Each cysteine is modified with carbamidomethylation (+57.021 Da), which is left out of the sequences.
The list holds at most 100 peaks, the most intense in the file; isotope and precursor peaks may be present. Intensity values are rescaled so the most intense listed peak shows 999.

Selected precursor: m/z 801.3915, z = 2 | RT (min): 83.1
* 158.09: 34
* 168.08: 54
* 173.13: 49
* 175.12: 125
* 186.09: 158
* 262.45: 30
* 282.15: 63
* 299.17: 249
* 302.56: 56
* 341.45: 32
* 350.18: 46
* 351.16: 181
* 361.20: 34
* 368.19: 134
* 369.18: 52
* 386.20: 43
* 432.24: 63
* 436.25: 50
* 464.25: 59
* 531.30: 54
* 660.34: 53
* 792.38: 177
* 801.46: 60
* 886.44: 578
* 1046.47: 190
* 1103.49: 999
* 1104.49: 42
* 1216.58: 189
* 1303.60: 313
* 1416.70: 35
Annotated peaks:
175.12 y1 +R
361.20 y2 +W
432.24 y3 +A
531.30 y4 +V
660.34 y5 +E
886.44 y7 +PE
1046.47 y8 +C
1103.49 y9 +G
1216.58 y10 +I
1416.70 y12 +LS
186.09 b2 +QG
299.17 b3 +L
386.20 b4 +S
168.08 b2-H2O
282.15 b3-NH3
368.19 b4-H2O
369.18 b4-NH3
158.09 a2
792.38 precursor-H2O²⁺
1104.49 y9 isotope
Putative peptide: QGLSIGCPEEVAWR
Confidence: confident
Close rivals: none
Molecular formula: C69H108N20O22S
Calculated monoisotopic mass: 1600.7668 Da
Mass error: +1.0 ppm
Explained intensity: 79%
Order not shown by the fragments: Q1-G2, P8-E9

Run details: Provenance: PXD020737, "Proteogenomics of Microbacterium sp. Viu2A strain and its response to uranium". The sample was prepared from Microbacterium sp. Experimental condition: strain: Viu2A. The peptides result from digestion with trypsin. The instrument in this experiment was Q Exactive HF.